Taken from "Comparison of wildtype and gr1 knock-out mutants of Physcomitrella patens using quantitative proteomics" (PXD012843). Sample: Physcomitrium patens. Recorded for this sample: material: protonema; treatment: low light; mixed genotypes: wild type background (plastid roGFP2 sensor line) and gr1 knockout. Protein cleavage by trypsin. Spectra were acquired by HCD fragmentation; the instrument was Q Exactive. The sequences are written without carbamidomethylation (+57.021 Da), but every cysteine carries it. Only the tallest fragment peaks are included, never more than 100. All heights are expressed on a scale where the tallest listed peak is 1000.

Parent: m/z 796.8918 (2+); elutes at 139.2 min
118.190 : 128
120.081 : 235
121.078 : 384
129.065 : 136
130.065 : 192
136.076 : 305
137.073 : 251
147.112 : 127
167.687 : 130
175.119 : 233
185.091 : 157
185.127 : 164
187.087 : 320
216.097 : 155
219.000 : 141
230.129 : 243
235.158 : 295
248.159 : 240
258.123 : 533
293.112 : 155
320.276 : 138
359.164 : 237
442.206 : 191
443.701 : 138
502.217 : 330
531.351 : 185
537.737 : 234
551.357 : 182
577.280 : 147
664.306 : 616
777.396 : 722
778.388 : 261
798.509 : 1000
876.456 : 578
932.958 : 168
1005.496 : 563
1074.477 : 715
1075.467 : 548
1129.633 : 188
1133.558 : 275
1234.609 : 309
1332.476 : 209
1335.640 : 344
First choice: AWTTQEVISLCER (0.99)
Mods: only the fixed ones
Theoretical neutral mass: 1591.7664 Da
Explained intensity: 39%
Bonds covered: 9 of 12
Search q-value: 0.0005
Source protein: NmrA-like domain-containing protein (LOC112278499, A9T4Q1)
Position in protein: 310-322
Order not shown by the fragments: A1-W2, L10-E12
Fragment matches: [(175.12, "y1"), (577.28, "y4"), (664.31, "y5"), (777.40, "y6"), (876.46, "y7"), (1005.50, "y8"), (1133.56, "y9"), (1234.61, "y10"), (1335.64, "y11"), (258.12, "b2"), (359.16, "b3"), (442.21, "b4-18"), (230.13, "a2")]